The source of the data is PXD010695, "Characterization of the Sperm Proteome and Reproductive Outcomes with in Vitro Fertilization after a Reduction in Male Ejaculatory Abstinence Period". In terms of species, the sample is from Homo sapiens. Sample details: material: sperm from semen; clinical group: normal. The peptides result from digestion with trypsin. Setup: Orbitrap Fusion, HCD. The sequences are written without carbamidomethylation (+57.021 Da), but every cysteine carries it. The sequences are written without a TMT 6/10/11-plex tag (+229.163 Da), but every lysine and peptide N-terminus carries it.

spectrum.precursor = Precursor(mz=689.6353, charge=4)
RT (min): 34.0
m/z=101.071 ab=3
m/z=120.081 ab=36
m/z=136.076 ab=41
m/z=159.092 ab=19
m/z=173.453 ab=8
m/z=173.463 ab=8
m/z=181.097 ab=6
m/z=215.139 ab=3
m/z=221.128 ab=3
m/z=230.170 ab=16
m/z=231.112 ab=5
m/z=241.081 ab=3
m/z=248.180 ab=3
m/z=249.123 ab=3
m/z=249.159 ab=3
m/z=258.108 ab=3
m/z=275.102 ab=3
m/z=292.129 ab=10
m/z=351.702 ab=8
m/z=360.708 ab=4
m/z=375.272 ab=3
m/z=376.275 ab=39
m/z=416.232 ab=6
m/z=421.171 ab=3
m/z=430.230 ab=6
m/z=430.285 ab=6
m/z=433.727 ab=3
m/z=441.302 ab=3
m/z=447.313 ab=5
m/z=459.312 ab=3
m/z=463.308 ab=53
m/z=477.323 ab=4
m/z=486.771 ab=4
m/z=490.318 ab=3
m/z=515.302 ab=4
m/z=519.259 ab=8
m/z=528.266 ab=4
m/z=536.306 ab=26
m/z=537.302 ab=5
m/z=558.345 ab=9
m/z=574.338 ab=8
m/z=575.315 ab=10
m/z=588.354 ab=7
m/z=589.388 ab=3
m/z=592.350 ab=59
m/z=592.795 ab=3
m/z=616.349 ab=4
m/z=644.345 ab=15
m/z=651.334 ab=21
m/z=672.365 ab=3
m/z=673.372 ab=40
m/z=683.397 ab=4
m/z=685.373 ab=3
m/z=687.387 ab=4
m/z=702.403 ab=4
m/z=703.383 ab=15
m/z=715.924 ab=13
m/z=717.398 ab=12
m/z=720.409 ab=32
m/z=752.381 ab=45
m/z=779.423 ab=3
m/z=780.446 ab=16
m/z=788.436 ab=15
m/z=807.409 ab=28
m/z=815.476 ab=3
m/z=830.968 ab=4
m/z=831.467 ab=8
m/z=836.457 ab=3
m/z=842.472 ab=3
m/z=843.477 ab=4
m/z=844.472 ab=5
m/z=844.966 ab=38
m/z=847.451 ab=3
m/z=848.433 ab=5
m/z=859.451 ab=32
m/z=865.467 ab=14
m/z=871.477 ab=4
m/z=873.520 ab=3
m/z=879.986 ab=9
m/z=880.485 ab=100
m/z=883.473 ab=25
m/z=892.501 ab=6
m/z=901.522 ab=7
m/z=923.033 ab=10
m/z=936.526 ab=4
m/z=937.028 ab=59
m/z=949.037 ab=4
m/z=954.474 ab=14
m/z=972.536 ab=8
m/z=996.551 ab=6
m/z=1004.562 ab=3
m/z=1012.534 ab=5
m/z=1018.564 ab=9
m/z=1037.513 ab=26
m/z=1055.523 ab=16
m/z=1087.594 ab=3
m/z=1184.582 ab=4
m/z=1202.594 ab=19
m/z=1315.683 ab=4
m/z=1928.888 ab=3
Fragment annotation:
101.071 Imm-Q
136.076 Imm-Y
159.092 Imm-W
215.139 int IT
230.170 intact tag
258.108 int QE
292.129 int YQ
351.702 y4-H2O++
360.708 y4++
376.275 y1
421.171 int YQE
430.285 b2
433.727 y5-NH3++
441.302 int TK-H2O
459.312 int TK
463.308 y2
558.345 b3
574.338 y3-H2O
588.354 int TKE
592.350 y3
616.349 int KEE
673.372 b4
685.373 precursor-NH3++++
687.387 int KEEA
702.403 y4-H2O
703.383 y4-NH3
715.924 b8++
717.398 int TKEE
720.409 y4
780.446 b9++
836.457 b10-NH3++
844.966 b10++
859.451 b5
865.467 y5-H2O
871.477 b11-H2O++
880.485 b11++
883.473 y5
892.501 y11++
937.028 b12++
949.037 y12++
972.536 b6
996.551 y6
1018.564 b13++
Rank 1: SIQDWITKEEAIYQESK
Estimated probability: 99%
Mods: only the fixed ones; Formula: C116[13C]12H202N25[15N]3O38; Bonds covered: 14 of 16; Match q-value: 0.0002; From protein: Sperm-associated antigen 17 (SPAG17, Q6Q759); Protein positions: 856-872; Order not fixed by the main ion series: S1-I2, T7-K8